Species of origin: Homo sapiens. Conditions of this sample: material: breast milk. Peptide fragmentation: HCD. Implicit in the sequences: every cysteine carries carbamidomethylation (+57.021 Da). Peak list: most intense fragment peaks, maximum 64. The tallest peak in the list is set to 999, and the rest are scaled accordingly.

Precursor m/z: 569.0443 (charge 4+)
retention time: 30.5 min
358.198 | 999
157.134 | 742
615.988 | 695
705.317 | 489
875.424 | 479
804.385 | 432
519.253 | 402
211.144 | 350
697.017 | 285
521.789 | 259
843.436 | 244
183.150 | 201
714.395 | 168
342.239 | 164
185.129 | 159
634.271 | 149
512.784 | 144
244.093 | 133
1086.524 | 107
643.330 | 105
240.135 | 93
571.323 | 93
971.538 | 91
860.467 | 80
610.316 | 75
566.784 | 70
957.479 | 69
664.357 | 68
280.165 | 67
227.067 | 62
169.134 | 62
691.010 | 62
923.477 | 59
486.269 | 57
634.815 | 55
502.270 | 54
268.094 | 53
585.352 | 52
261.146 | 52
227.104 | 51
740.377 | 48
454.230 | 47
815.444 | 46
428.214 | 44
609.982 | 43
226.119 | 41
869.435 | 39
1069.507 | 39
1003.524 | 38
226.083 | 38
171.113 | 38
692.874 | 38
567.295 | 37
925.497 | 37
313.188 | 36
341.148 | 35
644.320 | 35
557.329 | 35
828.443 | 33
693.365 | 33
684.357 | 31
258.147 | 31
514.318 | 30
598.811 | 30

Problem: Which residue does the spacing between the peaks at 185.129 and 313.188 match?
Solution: Between the peaks lies a gap of 128.059, matching glutamine (Q), for which the residue mass is 128.059.

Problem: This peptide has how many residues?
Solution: Length: 20 residues.

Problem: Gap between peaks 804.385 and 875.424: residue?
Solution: Gap 71.039: alanine (A), residue mass 71.037.

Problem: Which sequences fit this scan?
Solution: {"AIQDPRLFAEEKAVADTRDQ": "very strong"}

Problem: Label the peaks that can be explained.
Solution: 157.134 -> a2; 171.113 -> internal-AV; 185.129 -> b2; 240.135 -> internal-EK-H2O; 244.093 -> y2-H2O; 258.147 -> internal-EK; 313.188 -> b3; 341.148 -> internal-QDP; 428.214 -> b4; 454.230 -> internal-IQDP; 514.318 -> internal-PRLF; 519.253 -> y4; 566.784 -> y10 2+; 585.352 -> internal-PRLFA; 615.988 -> y16 3+; 697.017 -> y18 3+; 705.317 -> y6; 714.395 -> internal-PRLFAE; 804.385 -> y7; 875.424 -> y8; 923.477 -> y16 2+; 1003.524 -> y9